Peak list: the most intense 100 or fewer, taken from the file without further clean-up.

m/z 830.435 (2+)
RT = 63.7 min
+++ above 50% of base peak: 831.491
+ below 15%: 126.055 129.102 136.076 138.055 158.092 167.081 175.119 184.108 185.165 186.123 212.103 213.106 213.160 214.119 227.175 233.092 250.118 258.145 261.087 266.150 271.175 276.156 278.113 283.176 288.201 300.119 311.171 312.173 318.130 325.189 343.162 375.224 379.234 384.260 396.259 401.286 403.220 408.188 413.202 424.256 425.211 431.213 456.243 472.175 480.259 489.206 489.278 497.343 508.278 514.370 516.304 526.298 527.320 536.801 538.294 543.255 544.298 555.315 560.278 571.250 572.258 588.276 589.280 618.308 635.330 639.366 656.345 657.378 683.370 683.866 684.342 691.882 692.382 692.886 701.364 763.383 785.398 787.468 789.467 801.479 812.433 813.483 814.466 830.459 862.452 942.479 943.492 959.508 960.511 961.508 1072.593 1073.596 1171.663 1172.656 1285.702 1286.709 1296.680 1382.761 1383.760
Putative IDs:
#1 YNPNVLPVQC[Propionamide]TGKR [fairly confident]
Elemental formula: C72H118N22O21S
Bonds covered: 9 of 13
Protein: Sodium/potassium-transporting ATPase subunit beta-1 (Atp1b1, P14094)
Residues: 205-218
Peak assignments:
136.076	imm Y
158.092	y(1)-NH3
175.119	y(1)
184.108	int. NP-CO
185.165	int. VL-CO
186.123	int. GK
212.103	int. NP
213.106	int. NP M+1
213.160	int. VL
214.119	int. NV
250.118	a(2)
261.087	b(2)-NH3
278.113	b(2)
311.171	int. PNV
312.173	int. PNV M+1
325.189	int. PVQ
424.256	int. PNVL
425.211	int. NPNV
480.259	y(8) 2+
489.206	b(4)
536.801	y(9) 2+
571.250	b(5)-NH3
572.258	b(5)-NH3 M+1
588.276	b(5)
589.280	b(5) M+1
618.308	y(5)-NH3
635.330	y(5)
683.370	y(12)-NH3 2+
683.866	y(12)-NH3 2+ M+1
684.342	b(6)-NH3
691.882	y(12) 2+
692.382	y(12) 2+ M+1
692.886	y(12) 2+ M+2
701.364	b(6)
763.383	y(6)
862.452	y(7)
942.479	y(8)-NH3
959.508	y(8)
960.511	y(8) M+1
961.508	y(8) M+2
1072.593	y(9)
1073.596	y(9) M+1
1171.663	y(10)
1285.702	y(11)
1286.709	y(11) M+1
1382.761	y(12)
1383.760	y(12) M+1

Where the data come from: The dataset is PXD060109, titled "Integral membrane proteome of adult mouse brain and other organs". Sample source (organism): Mus musculus. Sample details: genotype: wild type; material: intestine; extract: integral membrane fraction (carbonate-extracted); time: adult. Proteolysis: trypsin.